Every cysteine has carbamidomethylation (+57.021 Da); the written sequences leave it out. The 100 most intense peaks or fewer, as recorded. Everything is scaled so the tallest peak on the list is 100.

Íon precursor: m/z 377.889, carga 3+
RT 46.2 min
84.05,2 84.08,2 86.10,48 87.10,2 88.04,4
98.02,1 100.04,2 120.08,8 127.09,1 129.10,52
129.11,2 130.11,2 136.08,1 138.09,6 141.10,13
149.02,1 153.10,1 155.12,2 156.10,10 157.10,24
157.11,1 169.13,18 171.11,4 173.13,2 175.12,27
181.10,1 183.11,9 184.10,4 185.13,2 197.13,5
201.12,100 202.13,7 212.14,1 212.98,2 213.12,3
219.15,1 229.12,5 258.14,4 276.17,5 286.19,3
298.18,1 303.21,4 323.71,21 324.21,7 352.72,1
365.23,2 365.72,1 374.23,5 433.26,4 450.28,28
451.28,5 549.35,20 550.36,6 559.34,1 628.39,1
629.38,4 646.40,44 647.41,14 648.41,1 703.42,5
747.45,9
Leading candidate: DLGVTPVFKR, 99%
PTMs: none
Elemental formula: C52H86N14O14
Cleavages seen: 7 of 9
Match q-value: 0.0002
Neutral mass: 1130.645 Da
Residues the ladder does not order: D1-L2, G3-V4
Interpreted peaks: a2+ = 201.12; internal GV-CO = 129.10; imm L/I = 86.10; y5+ = 646.40; y3+ = 450.28; y1+ = 175.12; internal GV = 157.10; y5++ = 323.71; y4+ = 549.35; internal PV-CO = 169.13; y5+ isotope = 647.41; y6+ = 747.45; imm F = 120.08; a2+ isotope = 202.13; y5++ isotope = 324.21; y4+ isotope = 550.36; internal PV = 197.13; y3+ isotope = 451.28; b2+ = 229.12; internal FK = 276.17; y6++ = 374.23; a3+ = 258.14; a1+ = 88.04; y3-NH3+ = 433.26; y5-NH3+ = 629.38; y2+ = 303.21; internal LG = 171.11; y2-NH3+ = 286.19; y6-H2O++ = 365.23; imm R = 129.11; internal GV-CO isotope = 130.11; imm K-NH3 = 84.08; imm L/I isotope = 87.10; internal VTP = 298.18; y1-H2O+ = 157.11; y5+ 2nd isotope = 648.41

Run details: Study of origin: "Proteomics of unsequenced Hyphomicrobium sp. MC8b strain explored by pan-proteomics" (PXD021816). Organism(s): Hyphomicrobium sp. MC8b. Sample conditions: strain: MC8b; material: cells; medium: mineral minimal medium; time: exponential phase; genome: PRJEB40967. Digestion of the proteins employed trypsin. Mass spectrometer: Q Exactive HF.